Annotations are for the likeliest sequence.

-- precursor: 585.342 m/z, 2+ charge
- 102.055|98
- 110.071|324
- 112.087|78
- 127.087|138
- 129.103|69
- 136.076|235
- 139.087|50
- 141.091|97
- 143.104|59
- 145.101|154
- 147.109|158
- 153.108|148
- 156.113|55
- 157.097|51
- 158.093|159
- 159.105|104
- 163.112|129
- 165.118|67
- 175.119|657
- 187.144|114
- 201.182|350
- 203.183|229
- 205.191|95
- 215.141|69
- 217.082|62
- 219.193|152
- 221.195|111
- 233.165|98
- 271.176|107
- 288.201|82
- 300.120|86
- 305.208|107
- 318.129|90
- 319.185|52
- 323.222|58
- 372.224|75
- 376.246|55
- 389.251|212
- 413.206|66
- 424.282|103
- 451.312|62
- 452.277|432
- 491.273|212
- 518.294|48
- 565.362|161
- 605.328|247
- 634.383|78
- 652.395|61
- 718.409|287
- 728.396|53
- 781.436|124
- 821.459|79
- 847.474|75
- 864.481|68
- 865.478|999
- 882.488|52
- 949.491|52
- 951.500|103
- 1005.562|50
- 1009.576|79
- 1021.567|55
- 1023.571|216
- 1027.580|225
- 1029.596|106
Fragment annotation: 102.055: immonium E, 112.087: immonium R-17, 158.093: y1-17, 175.119: y1, 271.176: y2-17, 288.201: y2, 300.120: int SET-18, 318.129: int SET, 372.224: y3-17, 389.251: y3, 424.282: a1, 452.277: b1, 518.294: y4, 565.362: b2, 605.328: y5, 634.383: b3-18, 652.395: b3, 718.409: y6, 781.436: b4, 864.481: b5-18, 882.488: b5
Sequence: (+304.21)-FISETLR
Match confidence: 99%
Modifications: an iTRAQ 8-plex tag on the N-terminus
Intensity explained: 36%
Bonds covered: 6 of 6
Observed mass: 1168.669 Da
Order taken from the database: none

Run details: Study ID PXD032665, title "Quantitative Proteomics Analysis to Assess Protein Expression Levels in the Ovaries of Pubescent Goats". In terms of species, the sample is from Capra hircus. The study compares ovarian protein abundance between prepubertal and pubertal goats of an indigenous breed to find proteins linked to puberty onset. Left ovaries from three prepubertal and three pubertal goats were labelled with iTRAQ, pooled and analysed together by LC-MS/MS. Experimental condition: strain: Anhui white goat; material: ovary; itraq mix: prepubertal and pubertal ovaries. The protease here was trypsin. The instrument in this experiment was Q Exactive HF.